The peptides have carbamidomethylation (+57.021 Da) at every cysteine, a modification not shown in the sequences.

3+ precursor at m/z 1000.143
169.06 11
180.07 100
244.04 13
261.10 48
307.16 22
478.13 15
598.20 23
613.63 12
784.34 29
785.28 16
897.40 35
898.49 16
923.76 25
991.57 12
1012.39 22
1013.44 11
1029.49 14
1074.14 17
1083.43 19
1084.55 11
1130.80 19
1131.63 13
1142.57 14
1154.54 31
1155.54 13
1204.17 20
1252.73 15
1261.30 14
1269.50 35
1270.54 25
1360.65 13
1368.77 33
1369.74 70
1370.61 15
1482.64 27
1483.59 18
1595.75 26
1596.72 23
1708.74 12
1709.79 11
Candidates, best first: {"IM(+15.99)SEN(+0.98)FLTSIHILNVDAADIGEYQCK": 0.65, "IM(+15.99)SENFLTSIHILN(+0.98)VDAADIGEYQCK": 0.15}
Observed mass: 2997.407 Da
Peak identities (first sequence):
169.06 11 unassigned
180.07 100 unassigned
244.04 13 b2-NH3
261.10 48 b2
307.16 22 y2
478.13 15 unassigned
598.20 23 y4
613.63 12 unassigned
784.34 29 y6
785.28 16 y6 13C
897.40 35 y7
898.49 16 y7 13C
923.76 25 y16(2+)
991.57 12 unassigned
1012.39 22 y8
1013.44 11 y8 13C
1029.49 14 unassigned
1074.14 17 y19(2+)
1083.43 19 y9
1084.55 11 y9 13C
1130.80 19 y20(2+)
1131.63 13 unassigned
1142.57 14 unassigned
1154.54 31 y10
1155.54 13 y10 13C
1204.17 20 y21(2+)
1252.73 15 y22-H2O(2+)
1261.30 14 unassigned
1269.50 35 y11
1270.54 25 y11 13C
1360.65 13 y24-H2O(2+)
1368.77 33 y12
1369.74 70 y24(2+)
1370.61 15 unassigned
1482.64 27 y13
1483.59 18 y13 13C
1595.75 26 y14
1596.72 23 y14 13C
1708.74 12 y15
1709.79 11 y15 13C

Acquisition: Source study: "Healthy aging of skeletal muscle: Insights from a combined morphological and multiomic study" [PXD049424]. The sample material stems from Homo sapiens. Label-free proteomic profiling of healthy human skeletal muscle biopsies from two groups, to describe molecular differences in muscle under physiological conditions. The proteomes of the two groups were compared as part of a combined morphological, transcriptomic and proteomic study. Sample conditions: material: skeletal muscle biopsy; clinical group: healthy (no neuromuscular disorder); extract: whole tissue protein lysate, tryptic digest. Protein digestion was performed with trypsin. Tandem mass spectra were obtained on Orbitrap Fusion Lumos by means of HCD fragmentation. Fragment tolerance: 0.5 m/z.